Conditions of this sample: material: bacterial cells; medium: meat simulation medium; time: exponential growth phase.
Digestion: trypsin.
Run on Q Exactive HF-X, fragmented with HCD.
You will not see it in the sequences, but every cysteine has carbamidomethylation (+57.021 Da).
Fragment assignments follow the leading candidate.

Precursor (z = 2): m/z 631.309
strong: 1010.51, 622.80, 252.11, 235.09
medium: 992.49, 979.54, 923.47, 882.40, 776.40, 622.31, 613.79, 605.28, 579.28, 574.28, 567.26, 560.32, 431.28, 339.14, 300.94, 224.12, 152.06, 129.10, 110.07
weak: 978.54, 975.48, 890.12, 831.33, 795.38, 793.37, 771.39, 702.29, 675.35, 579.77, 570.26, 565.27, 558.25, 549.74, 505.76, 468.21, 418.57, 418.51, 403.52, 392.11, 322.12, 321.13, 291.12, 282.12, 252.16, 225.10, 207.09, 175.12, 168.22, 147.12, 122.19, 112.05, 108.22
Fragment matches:
- y1 +K, 147.12
- y3 +QR, 431.28
- y4 +E, 560.32
- y5 +D, 675.35
- y6 +T, 776.40
- y7 +F, 923.47
- y8 +S, 1010.51
- y8++, 505.76
- y9++ +H, 574.28
- b2 +NH, 252.11
- b3 +S, 339.14
- b6 +FTD, 702.29
- b7 +E, 831.33
- b9++ +QR, 558.25
- y1-H2O, 129.10
- y8-H2O, 992.49
- y9-H2O++, 565.27
- b2-NH3, 235.09
- b3-H2O, 321.13
- b3-NH3, 322.12
- b4-H2O, 468.21
- b9-NH3++, 549.74
- a2, 224.12
- p-H2O++, 622.31
- p-NH3++, 622.80
- HS-H2O internal, 207.09
- HS internal, 225.10
- imm. H, 110.07
ID: NHSFTDEQRK
ID confidence: 99%
Other possibilities: none in contention
Modified residues: none
Molecular formula: C52H80N18O19
Explained intensity: 71%
Bonds covered: 8 of 9
Precursor neutral mass: 1260.603 Da
Specificity: one end was not made by the enzyme